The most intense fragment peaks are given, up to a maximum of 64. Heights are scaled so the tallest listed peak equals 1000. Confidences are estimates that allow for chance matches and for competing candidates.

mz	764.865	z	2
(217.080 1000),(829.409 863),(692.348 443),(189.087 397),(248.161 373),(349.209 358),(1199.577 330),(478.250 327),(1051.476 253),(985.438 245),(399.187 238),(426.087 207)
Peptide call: SELNQQHDVETTK (confidence 99%)
Modified residues: none | Elemental formula: C62H101N19O26 | Calculated monoisotopic mass: 1527.7165 Da | Backbone bonds with an ion: 7 of 12 | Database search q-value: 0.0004
Labelled peaks: 217.080 is b2, 829.409 is y7, 692.348 is y6, 189.087 is a2, 248.161 is y2, 349.209 is y3, 1199.577 is y10, 478.250 is y4, 1051.476 is b9

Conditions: Conditions of this sample: organism: Plasmodium falciparum. Protein digestion was performed with trypsin. Fragmentation: HCD.